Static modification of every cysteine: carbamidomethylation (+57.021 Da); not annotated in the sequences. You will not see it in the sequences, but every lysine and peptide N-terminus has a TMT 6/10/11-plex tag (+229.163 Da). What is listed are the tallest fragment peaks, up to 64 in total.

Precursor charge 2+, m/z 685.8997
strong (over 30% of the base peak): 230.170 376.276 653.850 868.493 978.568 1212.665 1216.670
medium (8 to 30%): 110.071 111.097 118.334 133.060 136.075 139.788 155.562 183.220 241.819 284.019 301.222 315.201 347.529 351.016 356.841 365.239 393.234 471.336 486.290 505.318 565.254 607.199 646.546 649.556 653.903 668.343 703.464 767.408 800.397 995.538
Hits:
1. YSTSVVEK	99%
Formula: C56[13C]8H105N11[15N]2O19
Precursor error: -0.8 ppm
Explained intensity: 41%
Source protein: RAB11 family interacting protein 5 (RAB11FIP5, A0ABI7XL84)
Protein positions: 55-62
Species: Felis catus
Observed mass: 1369.785 Da
Marked peaks:
| m/z | ion |
|---|---|
| 230.170 | whole tag |
| 376.276 | y1 |
| 978.568 | y7 |
| 505.318 | y2 |
| 668.343 | b4 |
| 995.538 | b7 |
| 365.239 | a1 |
| 393.234 | b1 |
| 767.408 | b5 |
| 136.075 | Imm-Y |
| 703.464 | y4 |

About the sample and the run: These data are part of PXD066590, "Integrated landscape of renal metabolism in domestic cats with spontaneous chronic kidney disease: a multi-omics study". Sample origin: Felis catus. Conditions of this sample: material: kidney cortex. The protease used was trypsin. The experiment used Orbitrap Fusion Lumos as its mass spectrometer.